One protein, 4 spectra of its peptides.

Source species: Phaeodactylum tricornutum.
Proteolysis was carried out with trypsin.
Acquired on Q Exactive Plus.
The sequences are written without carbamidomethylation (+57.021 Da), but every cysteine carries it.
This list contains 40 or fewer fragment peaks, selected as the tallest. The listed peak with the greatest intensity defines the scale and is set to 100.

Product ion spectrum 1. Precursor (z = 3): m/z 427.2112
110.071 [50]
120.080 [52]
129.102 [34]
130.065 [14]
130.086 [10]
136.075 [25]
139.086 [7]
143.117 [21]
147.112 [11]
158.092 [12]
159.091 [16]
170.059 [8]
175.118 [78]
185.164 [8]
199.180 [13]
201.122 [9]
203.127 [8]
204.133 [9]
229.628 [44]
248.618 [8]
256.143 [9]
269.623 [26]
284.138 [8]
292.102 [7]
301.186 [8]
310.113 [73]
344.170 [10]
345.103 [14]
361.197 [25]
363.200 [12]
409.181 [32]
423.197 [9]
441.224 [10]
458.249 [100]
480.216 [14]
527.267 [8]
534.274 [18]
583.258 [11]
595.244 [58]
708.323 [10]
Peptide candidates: {"DGHVADLNPWR": 0.99}
Peak annotations: 110.07: imm H | 158.09: y1-NH3+ | 159.09: imm W | 175.12: y1+ | 229.63: y3++ | 256.14: int. PW-CO | 284.14: int. PW | 292.10: b3-H2O+ | 310.11: b3+ | 344.17: y2-NH3+ | 361.20: y2+ | 409.18: b4+ | 423.20: int. HVAD | 441.22: y3-NH3+ | 458.25: y3+ | 480.22: b5+ | 595.24: b6+ | 708.32: b7+

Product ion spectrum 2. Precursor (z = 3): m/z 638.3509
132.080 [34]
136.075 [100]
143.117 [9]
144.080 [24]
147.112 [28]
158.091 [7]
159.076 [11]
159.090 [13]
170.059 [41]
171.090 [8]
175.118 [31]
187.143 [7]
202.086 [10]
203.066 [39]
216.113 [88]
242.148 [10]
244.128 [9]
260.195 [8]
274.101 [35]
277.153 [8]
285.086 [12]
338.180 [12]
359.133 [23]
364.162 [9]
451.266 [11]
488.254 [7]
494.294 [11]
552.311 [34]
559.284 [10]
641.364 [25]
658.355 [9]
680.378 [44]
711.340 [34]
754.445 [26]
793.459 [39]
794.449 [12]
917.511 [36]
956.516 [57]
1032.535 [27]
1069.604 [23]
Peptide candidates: {"SDALGVSTLLYLQTLYR": 0.99}
Peak annotations: 136.08: imm Y | 158.09: y1-NH3+ | 175.12: y1+ | 203.07: b2+ | 242.15: int. LQ | 244.13: int. GVS | 274.10: b3+ | 277.15: int. LY | 338.18: y2+ | 451.27: y3+ | 552.31: y4+ | 680.38: y5+ | 793.46: y6+ | 956.52: y7+ | 1069.60: y8+

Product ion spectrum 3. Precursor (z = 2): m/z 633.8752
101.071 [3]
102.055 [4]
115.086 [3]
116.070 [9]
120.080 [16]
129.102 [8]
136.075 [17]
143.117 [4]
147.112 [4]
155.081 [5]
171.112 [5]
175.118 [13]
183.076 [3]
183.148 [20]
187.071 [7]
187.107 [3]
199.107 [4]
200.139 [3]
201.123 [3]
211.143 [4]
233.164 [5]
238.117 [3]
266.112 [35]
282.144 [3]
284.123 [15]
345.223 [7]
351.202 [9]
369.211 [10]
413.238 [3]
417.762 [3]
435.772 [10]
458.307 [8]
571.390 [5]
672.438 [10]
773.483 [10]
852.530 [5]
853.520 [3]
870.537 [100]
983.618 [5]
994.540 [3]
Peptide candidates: {"EGPLPTTILGLR": 0.99}
Peak annotations: 102.06: a1+ | 143.12: int. LG-CO | 155.08: int. GP | 171.11: int. LG | 175.12: y1+ | 183.15: int. PL-CO | 187.07: b2+ | 199.11: int. PT | 211.14: int. PL | 266.11: b3-H2O+ | 284.12: b3+ | 345.22: y3+ | 413.24: int. LPTT | 435.77: y8++ | 458.31: y4+ | 571.39: y5+ | 672.44: y6+ | 773.48: y7+ | 852.53: y8-H2O+ | 870.54: y8+ | 983.62: y9+

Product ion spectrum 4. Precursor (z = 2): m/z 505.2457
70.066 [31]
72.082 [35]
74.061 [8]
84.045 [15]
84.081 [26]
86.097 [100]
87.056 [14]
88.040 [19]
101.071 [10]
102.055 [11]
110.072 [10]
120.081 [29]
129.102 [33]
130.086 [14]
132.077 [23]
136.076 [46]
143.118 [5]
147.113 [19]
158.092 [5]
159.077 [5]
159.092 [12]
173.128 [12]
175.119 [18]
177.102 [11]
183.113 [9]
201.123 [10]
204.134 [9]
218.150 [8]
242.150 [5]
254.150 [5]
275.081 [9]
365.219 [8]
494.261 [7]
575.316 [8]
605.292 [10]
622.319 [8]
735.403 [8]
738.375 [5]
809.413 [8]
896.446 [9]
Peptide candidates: {"NCLQEFAK": 0.90}
Peak annotations: 84.05: imm E-H2O | 84.08: imm K-NH3 | 86.10: imm L/I | 87.06: a1+ | 101.07: imm Q | 102.06: imm E | 120.08: imm F | 129.10: y1-H2O+ | 130.09: y1-NH3+ | 147.11: y1+ | 201.12: y2-NH3+ | 218.15: y2+ | 275.08: b2+ | 365.22: y3+ | 494.26: y4+ | 605.29: y5-NH3+ | 622.32: y5+ | 735.40: y6+

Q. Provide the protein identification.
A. 1,3-beta-glucan synthase (BGS1, B7FQP6).